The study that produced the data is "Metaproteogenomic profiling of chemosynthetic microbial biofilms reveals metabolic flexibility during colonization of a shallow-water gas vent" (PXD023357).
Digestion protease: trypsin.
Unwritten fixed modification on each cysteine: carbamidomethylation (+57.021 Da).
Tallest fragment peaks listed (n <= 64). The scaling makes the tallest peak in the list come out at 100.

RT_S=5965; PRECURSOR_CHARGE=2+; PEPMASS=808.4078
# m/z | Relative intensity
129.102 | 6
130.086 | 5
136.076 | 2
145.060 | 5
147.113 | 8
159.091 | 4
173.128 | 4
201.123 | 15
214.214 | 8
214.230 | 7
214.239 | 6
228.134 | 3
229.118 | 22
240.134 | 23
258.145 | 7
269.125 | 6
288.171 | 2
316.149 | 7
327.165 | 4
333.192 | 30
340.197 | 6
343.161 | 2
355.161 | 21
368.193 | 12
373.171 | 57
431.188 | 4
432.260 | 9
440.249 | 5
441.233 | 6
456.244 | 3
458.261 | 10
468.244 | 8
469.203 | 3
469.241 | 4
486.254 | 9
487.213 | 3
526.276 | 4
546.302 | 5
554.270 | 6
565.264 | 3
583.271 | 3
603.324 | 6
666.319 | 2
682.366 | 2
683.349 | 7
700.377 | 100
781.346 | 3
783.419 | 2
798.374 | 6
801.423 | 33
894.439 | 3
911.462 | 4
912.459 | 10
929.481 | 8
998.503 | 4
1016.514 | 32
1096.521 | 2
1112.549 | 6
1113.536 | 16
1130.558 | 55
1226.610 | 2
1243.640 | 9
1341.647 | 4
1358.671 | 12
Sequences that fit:
#1 GSVEINSQTPGNVWK (99%)
Formula: C70H110N20O24
Matched intensity: 80%
Backbone bonds with an ion: 12 of 14
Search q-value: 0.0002
Neutral mass: 1614.801 Da
Order not fixed by the main ion series: G1-S2, V3-E4
Peak assignments: y1 (147.113), y2 (333.192), y3 (432.260), y4 (546.302), y5 (603.324), y6 (700.377), y7 (801.423), y8 (929.481), y9 (1016.514), y10 (1130.558), y11 (1243.640), b2 (145.060), b4 (373.171), b5 (486.254), y1-H2O (129.102), y1-NH3 (130.086), y6-NH3 (683.349), y7-H2O (783.419), y8-NH3 (912.459), y8-H2O(2+) (456.244), y9-H2O (998.503), y10-H2O (1112.549), y10-NH3 (1113.536), y11-NH3 (1226.610), b4-H2O (355.161), b5-H2O (468.244), b6-NH3 (583.271), a5 (458.261), internal VE-CO (201.123), internal IN (228.134), internal VE (229.118), internal PGN (269.125), internal SVE (316.149), internal QTP (327.165), internal PGNV (368.193), internal NSQT (431.188), internal PGNVW (554.270), imm. W (159.091)